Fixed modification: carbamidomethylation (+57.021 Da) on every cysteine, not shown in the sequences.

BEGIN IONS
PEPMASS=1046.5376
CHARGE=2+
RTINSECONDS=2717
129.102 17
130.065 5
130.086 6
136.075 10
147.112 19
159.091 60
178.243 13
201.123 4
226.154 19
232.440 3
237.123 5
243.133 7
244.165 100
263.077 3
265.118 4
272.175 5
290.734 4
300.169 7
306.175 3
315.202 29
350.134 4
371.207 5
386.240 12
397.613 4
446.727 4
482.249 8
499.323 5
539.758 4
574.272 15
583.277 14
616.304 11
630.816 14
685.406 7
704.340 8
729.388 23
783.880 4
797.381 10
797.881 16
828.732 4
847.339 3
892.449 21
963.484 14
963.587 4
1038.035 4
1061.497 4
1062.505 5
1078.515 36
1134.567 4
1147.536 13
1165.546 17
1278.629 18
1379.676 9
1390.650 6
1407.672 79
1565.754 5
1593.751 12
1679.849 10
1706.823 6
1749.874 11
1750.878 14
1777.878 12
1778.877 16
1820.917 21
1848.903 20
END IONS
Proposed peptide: RQTTEIYADSLEWLAAPK - 99%
Modified residues: none; Formula: C94H146N24O30; Intensity explained: 89%; Bonds covered: 13 of 17; Observed mass: 2091.061 Da; Stretches of unproven order: R1-E5
Labelled peaks:
m/z 244.165: y2
m/z 1407.672: b12
m/z 159.091: immonium W
m/z 1078.515: b9
m/z 315.202: y3
m/z 729.388: b6
m/z 892.449: b7
m/z 1820.917: a16
m/z 1848.903: b16
m/z 226.154: y2-H2O
m/z 147.112: y1
m/z 1278.629: b11
m/z 129.102: y1-H2O
m/z 1165.546: b10
m/z 797.881: b13(2+) M+1
m/z 1778.877: b15 M+1
m/z 574.272: b10-H2O(2+)
m/z 963.484: b8
m/z 583.277: b10(2+)
m/z 1750.878: a15 M+1
m/z 630.816: b11-H2O(2+)
m/z 1147.536: b10-H2O
m/z 1777.878: b15
m/z 386.240: y4
m/z 1593.751: b13
m/z 616.304: b5
m/z 1749.874: a15
m/z 136.075: immonium Y
m/z 797.381: b13(2+)
m/z 1379.676: a12
m/z 704.340: b12(2+)
m/z 300.169: internal WL
m/z 243.133: internal EI
m/z 685.406: y6
m/z 1706.823: b14
m/z 130.086: y1-NH3
m/z 1390.650: b12-NH3
m/z 272.175: internal WL-CO
m/z 1565.754: a13
m/z 499.323: y5
m/z 371.207: internal WLA
m/z 350.134: internal YAD
m/z 1061.497: b9-NH3
m/z 539.758: b9(2+)
m/z 201.123: internal SL

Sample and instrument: The sample material stems from Prevotella intermedia ATCC 25611 = DSM 20706. Sample details: strain: ATCC 25611; medium: brain-heart infusion and tryptic soy broth with hemin, vitamin K and cysteine; time: 24 h growth. The digesting enzyme was trypsin. Instrument = Orbitrap Fusion Lumos.